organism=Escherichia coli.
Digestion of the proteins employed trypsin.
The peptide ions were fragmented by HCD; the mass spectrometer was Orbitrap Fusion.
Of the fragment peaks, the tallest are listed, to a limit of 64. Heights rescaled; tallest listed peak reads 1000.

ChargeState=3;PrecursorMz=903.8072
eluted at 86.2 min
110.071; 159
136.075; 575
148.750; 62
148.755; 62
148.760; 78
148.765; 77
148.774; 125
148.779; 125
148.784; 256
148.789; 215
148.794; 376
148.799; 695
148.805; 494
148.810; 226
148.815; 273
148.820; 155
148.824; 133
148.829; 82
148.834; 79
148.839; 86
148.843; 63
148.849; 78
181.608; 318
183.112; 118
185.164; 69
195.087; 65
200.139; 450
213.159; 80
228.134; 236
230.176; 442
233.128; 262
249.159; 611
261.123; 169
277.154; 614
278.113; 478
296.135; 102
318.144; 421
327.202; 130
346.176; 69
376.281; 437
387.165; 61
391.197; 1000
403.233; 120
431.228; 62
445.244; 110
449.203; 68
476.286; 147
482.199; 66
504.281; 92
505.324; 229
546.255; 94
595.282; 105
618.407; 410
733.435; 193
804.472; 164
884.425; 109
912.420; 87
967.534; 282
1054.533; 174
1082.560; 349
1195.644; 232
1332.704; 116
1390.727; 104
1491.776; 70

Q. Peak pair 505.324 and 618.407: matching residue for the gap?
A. The gap comes to 113.083. The residue that fits is leucine or isoleucine (L/I), residue mass 113.084.

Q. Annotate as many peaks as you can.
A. 376.281: y1 +K(tmt); 505.324: y2 +E; 618.407: y3 +L; 733.435: y4 +D; 804.472: y5 +A; 967.534: y6 +Y; 1082.560: y7 +D; 1195.644: y8 +I; 1332.704: y9 +H; 277.154: b2 +LY; 391.197: b3 +N; 504.281: b4 +I; 249.159: a2; 476.286: a4; 296.135: int(TGH); 318.144: int(PYG); 327.202: int(NIV); 431.228: int(PYGI); 449.203: int(YGID); 546.255: int(PYGID); 110.071: immonium H; 136.075: immonium Y

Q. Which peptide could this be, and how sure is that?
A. LYNIVPYGIDATGHIDYADLEK(tmt), 99%

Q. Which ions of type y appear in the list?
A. y1, y2, y3, y4, y5, y6, y7, y8 and y9.

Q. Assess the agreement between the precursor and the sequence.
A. Taking 903.8040 as the calculated m/z, the error equals +3.6 ppm.

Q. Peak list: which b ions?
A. b2, b3 and b4.